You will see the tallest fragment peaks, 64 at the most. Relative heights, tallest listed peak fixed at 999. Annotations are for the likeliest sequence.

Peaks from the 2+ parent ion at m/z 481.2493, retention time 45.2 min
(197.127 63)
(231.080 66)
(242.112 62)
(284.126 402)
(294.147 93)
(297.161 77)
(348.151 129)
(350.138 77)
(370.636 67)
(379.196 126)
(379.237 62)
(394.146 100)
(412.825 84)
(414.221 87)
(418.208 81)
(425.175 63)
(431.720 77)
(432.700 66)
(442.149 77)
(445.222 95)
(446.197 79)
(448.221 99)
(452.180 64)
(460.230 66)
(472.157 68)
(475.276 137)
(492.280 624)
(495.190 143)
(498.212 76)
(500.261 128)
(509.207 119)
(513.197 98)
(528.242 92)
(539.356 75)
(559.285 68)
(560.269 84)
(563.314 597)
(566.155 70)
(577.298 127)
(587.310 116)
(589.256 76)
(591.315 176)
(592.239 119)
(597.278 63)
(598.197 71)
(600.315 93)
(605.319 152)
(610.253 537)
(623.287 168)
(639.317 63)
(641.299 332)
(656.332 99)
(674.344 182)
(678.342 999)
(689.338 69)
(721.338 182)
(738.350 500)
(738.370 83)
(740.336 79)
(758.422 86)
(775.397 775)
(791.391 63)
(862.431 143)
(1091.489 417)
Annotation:
mz,ion
492.280,y(4)
563.314,y(5)
678.342,y(6)
775.397,y(7)
862.431,y(8)
431.720,y(8) 2+
379.196,y(7)-H2O 2+
284.126,int(PDA)
528.242,int(PDAPF)
Proposed peptides:
- VSPDAPFTK, very high
Chemical formula: C44H68N10O14 | Calculated monoisotopic mass: 960.4916 Da | Share of listed intensity explained: 37% | Bonds covered: 5 of 8 | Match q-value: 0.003 | Source protein: NADPH--cytochrome P450 reductase (ccr1, P36587) | Location: 417-425 | Residues the ladder does not order: P6-K9

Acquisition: Sample from Schizosaccharomyces pombe 927. The sample: material: mitochondria; extract: anti-cMyc immunoprecipitate. Proteins were proteolysed with trypsin. Mass spectrometer: timsTOF Pro.